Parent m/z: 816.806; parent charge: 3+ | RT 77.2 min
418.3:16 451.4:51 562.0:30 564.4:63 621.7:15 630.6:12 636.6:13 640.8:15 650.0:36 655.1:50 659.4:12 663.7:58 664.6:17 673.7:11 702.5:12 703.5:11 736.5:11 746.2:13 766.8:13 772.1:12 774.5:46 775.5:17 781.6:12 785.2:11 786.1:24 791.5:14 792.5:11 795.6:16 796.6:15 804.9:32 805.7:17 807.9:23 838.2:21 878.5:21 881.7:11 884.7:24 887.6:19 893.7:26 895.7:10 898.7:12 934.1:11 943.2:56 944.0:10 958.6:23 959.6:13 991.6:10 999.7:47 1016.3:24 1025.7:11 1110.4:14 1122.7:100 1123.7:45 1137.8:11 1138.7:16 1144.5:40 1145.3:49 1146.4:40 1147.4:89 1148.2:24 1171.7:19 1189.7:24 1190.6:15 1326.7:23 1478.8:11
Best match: (tmtpro)-ILQDIASGSHPFSQVLK(tmtpro)
ID confidence: 99%
PTMs: a TMTpro tag on the N-terminus and a TMTpro tag on K17
Elemental formula: C99[13C]14H184N24[15N]4O31
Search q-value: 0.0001
Source protein: NADH-ubiquinone oxidoreductase 75 kDa subunit, mitochondrial (NDUFS1, P28331)
Location: 451-467
Organism: Homo sapiens
Measured neutral mass: 2447.396 Da
Fragment ions:
b1	418.3
y1	451.4
y7++	562.0
y2	564.4
y8++	630.6
b10-H2O++	655.1
b3	659.4
b10++ or y3	663.7
y10++	702.5
y11++	746.2
b4	774.5
b4 13C	775.5
y12++	781.6
b12++	786.1
y4	791.5
y13++	838.2
y5	878.5
b14-H2O++	884.7
b5	887.6
b14++	893.7
y14++	895.7
b15-H2O++	934.1
b15++	943.2
b6	958.6
b16++	999.7
y16++	1016.3
y6	1025.7
y7	1122.7
y7 13C	1123.7
b9-H2O	1171.7
b9	1189.7
b9 13C	1190.6
b10	1326.7

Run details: Sample organism: Homo sapiens. Conditions of this sample: strain: HEK293T; material: cultured cells; extract: AHA-labelled newly synthesized proteins, streptavidin enrichment. Protease for the digest: trypsin. Peptides were fragmented with CID and the spectra were recorded on Orbitrap Fusion Lumos. Fragment tolerance: 0.5 m/z.